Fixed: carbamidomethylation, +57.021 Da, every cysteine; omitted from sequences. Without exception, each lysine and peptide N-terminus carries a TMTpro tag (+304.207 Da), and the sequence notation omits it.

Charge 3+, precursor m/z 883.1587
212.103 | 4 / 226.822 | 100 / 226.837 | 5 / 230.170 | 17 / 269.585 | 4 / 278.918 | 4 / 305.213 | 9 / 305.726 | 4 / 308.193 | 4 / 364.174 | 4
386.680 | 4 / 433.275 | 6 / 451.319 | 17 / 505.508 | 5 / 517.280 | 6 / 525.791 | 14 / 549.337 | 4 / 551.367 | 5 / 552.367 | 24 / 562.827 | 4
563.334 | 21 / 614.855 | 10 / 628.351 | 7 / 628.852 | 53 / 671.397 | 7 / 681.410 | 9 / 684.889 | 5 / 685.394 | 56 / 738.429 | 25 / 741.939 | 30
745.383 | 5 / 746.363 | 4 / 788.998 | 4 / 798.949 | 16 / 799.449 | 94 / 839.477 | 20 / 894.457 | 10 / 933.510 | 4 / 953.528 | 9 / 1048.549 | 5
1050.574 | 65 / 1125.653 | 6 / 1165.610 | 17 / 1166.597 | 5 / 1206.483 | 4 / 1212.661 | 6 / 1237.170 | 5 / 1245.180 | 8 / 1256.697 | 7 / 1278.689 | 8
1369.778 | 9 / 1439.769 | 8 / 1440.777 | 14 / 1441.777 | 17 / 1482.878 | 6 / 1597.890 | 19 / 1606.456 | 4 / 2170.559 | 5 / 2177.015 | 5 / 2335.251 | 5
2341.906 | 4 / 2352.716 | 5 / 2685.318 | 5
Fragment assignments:
799.449 b8++
1050.574 y7+
685.394 b6++
628.852 b5++
741.939 b7++
738.429 y4+
552.367 y2+
563.334 b4++
839.477 y5+
1597.890 b8+
451.319 y1+
1165.610 y8+
525.791 y7++
305.213 tag ion
681.410 y3+
1369.778 b6+
953.528 y6+
1278.689 y9+
1256.697 b5+
1125.653 b4+
433.275 b1+
1482.878 b7+
517.280 y7-NH3++
1048.549 b13++
212.103 PN internal
Leading candidate: QKMEMLIDPNTGETK
ID confidence: 0.99
Mods: only the fixed ones; Monoisotopic mass: 2646.4542 Da; Precursor error: +0.0 ppm; Explained intensity: 61%; Cleavages seen: 12 of 14; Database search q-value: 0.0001; Protein's organism: Bdellovibrio bacteriovorus; Measured neutral mass: 2646.454 Da; Order not shown by the fragments: K2-E4

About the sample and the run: organism=Bdellovibrio bacteriovorus HD100. The sample: strain: HD100 and K-12 MG1655; material: cell pellet; genotype: wild type; medium: Ca/HEPES buffer. enzyme=trypsin. Mass spectrometer: Orbitrap Fusion Lumos.